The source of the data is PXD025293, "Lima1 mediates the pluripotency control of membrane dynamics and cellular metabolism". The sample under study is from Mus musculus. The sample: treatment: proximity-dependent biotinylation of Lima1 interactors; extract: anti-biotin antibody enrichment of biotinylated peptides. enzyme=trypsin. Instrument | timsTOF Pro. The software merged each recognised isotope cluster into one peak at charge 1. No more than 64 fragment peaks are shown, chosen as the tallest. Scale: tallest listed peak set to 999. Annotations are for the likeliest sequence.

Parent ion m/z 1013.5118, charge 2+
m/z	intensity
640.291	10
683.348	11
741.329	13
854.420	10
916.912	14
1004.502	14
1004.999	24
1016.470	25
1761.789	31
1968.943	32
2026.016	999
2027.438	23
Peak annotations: 640.291 = b(5) | 741.329 = b(6) | 854.420 = b(7) | 1004.502 = precursor-H2O++ | 1004.999 = precursor-NH3++ | 2026.016 = precursor
Potential peptides:
  TQIC[Carbamidomethyl]HTLAVTC[Carbamidomethyl]QLPIDR - 60%